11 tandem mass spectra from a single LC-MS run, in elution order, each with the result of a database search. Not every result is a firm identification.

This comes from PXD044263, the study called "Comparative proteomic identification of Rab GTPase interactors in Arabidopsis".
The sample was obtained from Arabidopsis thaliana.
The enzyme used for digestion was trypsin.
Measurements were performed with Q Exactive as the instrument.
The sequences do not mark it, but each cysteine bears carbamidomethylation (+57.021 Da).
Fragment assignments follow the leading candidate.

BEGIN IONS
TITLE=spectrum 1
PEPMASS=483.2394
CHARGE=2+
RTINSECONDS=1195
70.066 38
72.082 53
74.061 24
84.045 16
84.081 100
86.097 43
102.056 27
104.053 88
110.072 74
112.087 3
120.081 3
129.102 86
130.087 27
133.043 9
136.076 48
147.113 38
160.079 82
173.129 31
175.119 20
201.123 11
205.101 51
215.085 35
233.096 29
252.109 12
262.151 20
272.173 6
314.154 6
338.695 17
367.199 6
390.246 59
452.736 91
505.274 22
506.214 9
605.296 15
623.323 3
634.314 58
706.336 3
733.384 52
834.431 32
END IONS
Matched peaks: 147.113 y1 +K; 390.246 y3 +SR; 505.274 y4 +D; 634.314 y5 +E; 733.384 y6 +V; 367.199 y6++; 834.431 y7 +T; 233.096 b2 +MT; 129.102 y1-H2O; 130.087 y1-NH3; 215.085 b2-H2O; 314.154 b3-H2O; 205.101 a2; 173.129 int TV-CO; 201.123 int TV; 72.082 immonium V; 74.061 immonium T; 84.045 immonium E-H2O; 84.081 immonium K-NH3; 102.056 immonium E; 104.053 immonium M; 112.087 immonium R-NH3
Putative peptide: MTVEDSRK (high, 99%)
Calculated monoisotopic mass: 964.4648 Da

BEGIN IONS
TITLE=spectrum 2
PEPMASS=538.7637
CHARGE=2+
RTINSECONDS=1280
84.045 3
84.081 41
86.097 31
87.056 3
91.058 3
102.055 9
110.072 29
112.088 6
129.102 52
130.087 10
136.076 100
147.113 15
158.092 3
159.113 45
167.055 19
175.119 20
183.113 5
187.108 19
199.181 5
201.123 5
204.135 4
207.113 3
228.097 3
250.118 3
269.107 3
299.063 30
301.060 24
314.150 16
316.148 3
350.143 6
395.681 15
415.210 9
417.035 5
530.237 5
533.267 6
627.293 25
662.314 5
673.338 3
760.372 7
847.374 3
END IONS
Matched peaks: 147.113 y1 +K; 204.135 y2 +G; 533.267 y6; 662.314 y7 +E; 187.108 b2 +SV; 316.148 b3 +E; 129.102 y1-H2O; 130.087 y1-NH3; 159.113 a2; 84.045 immonium E-H2O; 84.081 immonium K-NH3; 102.055 immonium E
Putative peptide: SVEVEGSGQGK (high, 99%)
Calculated monoisotopic mass: 1075.5146 Da

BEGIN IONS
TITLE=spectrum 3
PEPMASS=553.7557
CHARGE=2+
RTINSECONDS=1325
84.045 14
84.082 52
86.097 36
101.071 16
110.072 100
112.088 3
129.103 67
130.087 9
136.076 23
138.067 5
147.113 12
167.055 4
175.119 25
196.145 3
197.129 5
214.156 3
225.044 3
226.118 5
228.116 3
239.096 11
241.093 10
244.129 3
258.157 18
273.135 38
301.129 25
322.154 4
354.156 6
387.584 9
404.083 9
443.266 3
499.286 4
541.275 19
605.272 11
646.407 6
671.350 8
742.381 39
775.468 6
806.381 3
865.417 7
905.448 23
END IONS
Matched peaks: 175.119 y1 +R; 322.154 y2 +M(ox); 806.381 y7; 301.129 b2 +HY; 258.157 y2-CH4SO; 671.350 y6-CH4SO; 742.381 y7-CH4SO; 905.448 y8-CH4SO; 354.156 b3-H2O; 273.135 a2; 84.045 immonium E-H2O; 101.071 immonium Q; 110.072 immonium H; 112.088 immonium R-NH3; 136.076 immonium Y
Putative peptide: HYAGVQEM(ox)R (fairly high, 90%)
Calculated monoisotopic mass: 1105.4975 Da

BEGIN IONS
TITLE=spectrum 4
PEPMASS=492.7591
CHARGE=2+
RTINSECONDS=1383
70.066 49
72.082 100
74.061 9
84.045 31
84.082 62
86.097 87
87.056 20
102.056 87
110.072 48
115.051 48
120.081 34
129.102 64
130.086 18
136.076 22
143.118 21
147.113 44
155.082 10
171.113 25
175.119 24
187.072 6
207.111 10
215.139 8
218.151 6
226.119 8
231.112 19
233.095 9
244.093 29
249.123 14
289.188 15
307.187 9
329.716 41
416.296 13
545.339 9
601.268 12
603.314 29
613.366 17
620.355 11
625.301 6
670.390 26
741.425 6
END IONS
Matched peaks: 147.113 y1 +K; 218.151 y2 +A; 289.188 y3 +A; 613.366 y7; 307.187 y7++; 670.390 y8 +G; 741.425 y9 +A; 115.051 b2 +GG; 244.093 b3 +E; 129.102 y1-H2O; 130.086 y1-NH3; 87.056 a2; 226.119 int AGP; 70.066 immonium P; 72.082 immonium V; 84.045 immonium E-H2O; 84.082 immonium K-NH3; 102.056 immonium E
Putative peptide: GGEAGPGAVAAK (high, 99%)
Calculated monoisotopic mass: 983.5036 Da

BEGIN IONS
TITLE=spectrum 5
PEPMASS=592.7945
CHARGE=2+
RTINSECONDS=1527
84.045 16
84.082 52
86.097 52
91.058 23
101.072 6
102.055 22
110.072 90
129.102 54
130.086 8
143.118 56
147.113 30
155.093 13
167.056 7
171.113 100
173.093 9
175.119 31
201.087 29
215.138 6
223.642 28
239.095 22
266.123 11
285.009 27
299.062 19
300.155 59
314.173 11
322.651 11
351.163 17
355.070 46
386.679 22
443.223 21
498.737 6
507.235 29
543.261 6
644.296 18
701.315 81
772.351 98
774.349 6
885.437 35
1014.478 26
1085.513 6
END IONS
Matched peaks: 175.119 y1 +R; 507.235 y4 +CTA; 644.296 y5 +H; 322.651 y5++; 701.315 y6 +G; 351.163 y6++; 772.351 y7 +A; 386.679 y7++; 885.437 y8 +L; 443.223 y8++; 1014.478 y9 +E; 1085.513 y10 +A; 543.261 y10++; 171.113 b2 +VA; 300.155 b3 +E; 498.737 y9-H2O++; 143.118 a2; 173.093 int TA; 201.087 int AE; 266.123 int AGH; 314.173 int AEL; 84.045 immonium E-H2O; 86.097 immonium L/I; 102.055 immonium E; 110.072 immonium H
Putative peptide: VAELAGHCTAR (high, 99%)
Calculated monoisotopic mass: 1183.5768 Da

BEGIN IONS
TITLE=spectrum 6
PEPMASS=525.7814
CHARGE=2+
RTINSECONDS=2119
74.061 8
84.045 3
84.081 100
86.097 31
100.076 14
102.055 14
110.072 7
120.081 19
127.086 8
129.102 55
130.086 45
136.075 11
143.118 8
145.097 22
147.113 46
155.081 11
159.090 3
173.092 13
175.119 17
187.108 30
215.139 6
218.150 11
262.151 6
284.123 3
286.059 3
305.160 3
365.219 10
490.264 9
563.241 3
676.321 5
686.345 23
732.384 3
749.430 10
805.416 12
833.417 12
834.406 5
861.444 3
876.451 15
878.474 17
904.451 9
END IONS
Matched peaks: 147.113 y1 +K; 218.150 y2 +A; 365.219 y3 +F; 749.430 y6 +LRD; 878.474 y7 +E; 490.264 y8++ +T; 173.092 b2 +AT; 686.345 b6; 833.417 b7 +F; 904.451 b8 +A; 129.102 y1-H2O; 130.086 y1-NH3; 861.444 y7-NH3; 155.081 b2-H2O; 284.123 b3-H2O; 145.097 a2; 805.416 a7; 876.451 a8; 74.061 immonium T; 84.045 immonium E-H2O; 84.081 immonium K-NH3; 86.097 immonium L/I; 102.055 immonium E; 120.081 immonium F
Putative peptide: ATELRDFAK (high, 99%)
Calculated monoisotopic mass: 1049.5506 Da

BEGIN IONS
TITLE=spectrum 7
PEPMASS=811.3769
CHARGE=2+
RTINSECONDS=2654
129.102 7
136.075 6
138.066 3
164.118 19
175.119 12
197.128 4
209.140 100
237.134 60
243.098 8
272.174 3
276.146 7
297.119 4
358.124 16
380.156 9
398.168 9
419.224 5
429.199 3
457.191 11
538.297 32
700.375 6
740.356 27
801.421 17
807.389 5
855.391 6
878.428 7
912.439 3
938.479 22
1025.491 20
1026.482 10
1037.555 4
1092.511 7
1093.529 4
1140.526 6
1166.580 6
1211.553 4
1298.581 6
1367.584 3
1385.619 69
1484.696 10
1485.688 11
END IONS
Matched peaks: 175.119 y1 +R; 538.297 y4 +LSY; 740.356 y6 +SD; 855.391 y7 +D; 1025.491 y9 +AV; 1140.526 y10 +D; 1211.553 y11 +A; 1298.581 y12 +S; 1385.619 y13 +S; 1484.696 y14 +V; 237.134 b2 +HV; 209.140 a2; 136.075 immonium Y; 1485.688 y14 iso1
Putative peptide: HVSSADAVDSDLSYR (high, 99%)
Calculated monoisotopic mass: 1620.7380 Da

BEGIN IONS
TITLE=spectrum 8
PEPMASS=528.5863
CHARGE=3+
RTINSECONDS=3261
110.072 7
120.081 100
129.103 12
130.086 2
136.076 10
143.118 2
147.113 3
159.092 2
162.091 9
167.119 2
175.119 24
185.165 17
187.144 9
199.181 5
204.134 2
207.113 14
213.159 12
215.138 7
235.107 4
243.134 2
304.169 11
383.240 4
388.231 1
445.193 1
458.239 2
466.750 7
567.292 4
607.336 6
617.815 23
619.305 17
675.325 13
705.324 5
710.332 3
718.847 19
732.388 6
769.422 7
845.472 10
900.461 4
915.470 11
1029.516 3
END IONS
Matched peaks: 175.119 y1 +R; 607.336 y4 +RFE; 304.169 y4++; 466.750 y7++ +PID; 567.292 y9++ +SN; 617.815 y10++ +T; 675.325 y11++ +D; 718.847 y12++ +S; 235.107 b2 +FS; 705.324 b12++; 915.470 y7-NH3; 458.239 y7-NH3++; 1029.516 y8-NH3; 710.332 y12-NH3++; 207.113 a2; 120.081 immonium F
Putative peptide: FSDTSNPIDRFER (high, 99%)
Calculated monoisotopic mass: 1582.7376 Da

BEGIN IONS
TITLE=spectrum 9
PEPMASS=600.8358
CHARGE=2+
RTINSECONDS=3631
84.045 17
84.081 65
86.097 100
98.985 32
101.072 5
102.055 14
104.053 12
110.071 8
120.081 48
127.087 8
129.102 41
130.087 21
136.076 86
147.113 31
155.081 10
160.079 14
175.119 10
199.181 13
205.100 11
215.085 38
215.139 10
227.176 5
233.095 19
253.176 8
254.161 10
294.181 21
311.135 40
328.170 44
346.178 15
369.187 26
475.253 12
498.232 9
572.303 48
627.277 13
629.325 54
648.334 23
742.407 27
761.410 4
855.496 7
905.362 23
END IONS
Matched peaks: 147.113 y1 +K; 475.253 y5; 572.303 y6 +P; 629.325 y7 +G; 742.407 y8 +L; 855.496 y9 +L; 233.095 b2 +MT; 346.178 b3 +L; 129.102 y1-H2O; 130.087 y1-NH3; 215.085 b2-H2O; 328.170 b3-H2O; 205.100 a2; 127.087 int GP-CO; 155.081 int GP; 199.181 int LL-CO; 215.139 int TL; 227.176 int LL; 84.081 immonium K-NH3; 86.097 immonium L/I; 104.053 immonium M
Putative peptide: MTLLLGPPSSGK (low, 50%) or MTLILGPPSSGK (low, 50%)

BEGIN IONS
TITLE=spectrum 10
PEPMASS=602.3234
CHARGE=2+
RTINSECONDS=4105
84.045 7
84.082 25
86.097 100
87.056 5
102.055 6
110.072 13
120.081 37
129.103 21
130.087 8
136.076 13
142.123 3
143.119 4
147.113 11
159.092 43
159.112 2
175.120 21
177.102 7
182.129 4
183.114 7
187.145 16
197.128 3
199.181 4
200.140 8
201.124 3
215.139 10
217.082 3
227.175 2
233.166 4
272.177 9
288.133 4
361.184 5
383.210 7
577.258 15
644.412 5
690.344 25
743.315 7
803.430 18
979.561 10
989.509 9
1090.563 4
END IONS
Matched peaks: 175.120 y1 +R; 361.184 y3 +GE; 577.258 y5 +SE; 690.344 y6 +L; 803.430 y7 +L; 989.509 y8 +W; 1090.563 y9 +T; 215.139 b2 +IT; 197.128 b2-H2O; 383.210 b3-H2O; 187.145 a2; 183.114 int LS-H2O; 199.181 int LL-CO; 201.124 int LS; 217.082 int SE; 227.175 int LL; 288.133 int TW; 84.045 immonium E-H2O; 86.097 immonium L/I; 102.055 immonium E; 159.092 immonium W
Putative peptide: ITWLLSEGER (high, 99%)
Calculated monoisotopic mass: 1202.6295 Da

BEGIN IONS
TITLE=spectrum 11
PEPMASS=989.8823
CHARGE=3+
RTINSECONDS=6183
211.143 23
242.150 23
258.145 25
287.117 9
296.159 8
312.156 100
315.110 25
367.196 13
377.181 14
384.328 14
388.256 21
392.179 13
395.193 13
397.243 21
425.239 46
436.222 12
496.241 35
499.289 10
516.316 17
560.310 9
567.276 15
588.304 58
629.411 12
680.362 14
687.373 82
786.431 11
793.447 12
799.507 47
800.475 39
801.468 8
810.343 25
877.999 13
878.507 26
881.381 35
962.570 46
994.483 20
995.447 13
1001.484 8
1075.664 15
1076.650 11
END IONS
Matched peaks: 388.256 y3 +LQK; 516.316 y4 +Q; 799.507 y7 +GLL; 962.570 y8 +Y; 1075.664 y9 +L; 258.145 y2-NH3; 499.289 y4-NH3; 296.159 int PPT; 312.156 int PVD; 315.110 int PGC; 367.196 int PPTA; 425.239 int PVDI; 496.241 int PPTAE; 567.276 int PPTAEA; 588.304 int PVDIY; 687.373 int PVDIYV
Putative peptide: IVPVDIYVPGCPPTAEALLYGLLQLQK (low, 60%)